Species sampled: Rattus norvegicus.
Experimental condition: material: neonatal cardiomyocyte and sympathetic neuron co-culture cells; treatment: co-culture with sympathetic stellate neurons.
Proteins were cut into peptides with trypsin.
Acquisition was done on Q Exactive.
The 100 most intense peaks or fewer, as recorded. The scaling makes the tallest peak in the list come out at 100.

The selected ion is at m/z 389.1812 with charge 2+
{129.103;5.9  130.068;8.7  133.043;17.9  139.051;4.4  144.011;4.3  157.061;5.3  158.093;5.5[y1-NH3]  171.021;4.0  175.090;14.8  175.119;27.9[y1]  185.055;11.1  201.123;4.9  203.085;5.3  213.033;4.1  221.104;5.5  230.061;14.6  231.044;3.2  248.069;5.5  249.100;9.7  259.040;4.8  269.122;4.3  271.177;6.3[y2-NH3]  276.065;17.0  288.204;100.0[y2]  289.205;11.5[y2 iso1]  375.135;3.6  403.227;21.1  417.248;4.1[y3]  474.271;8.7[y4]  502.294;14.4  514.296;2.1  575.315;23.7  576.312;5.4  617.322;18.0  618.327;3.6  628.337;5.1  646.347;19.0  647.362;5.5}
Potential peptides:
* MGDGELR (prob. 0.95)
Elemental formula: C30H52N10O12S; Calculated monoisotopic mass: 776.3487 Da; Error: -1.1 ppm; Intensity explained: 37%; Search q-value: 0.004; From protein: LRRGT00197 (rCG_65847, F7F2Z6); Neutral mass: 776.348 Da; Residues the ladder does not order: M1-D3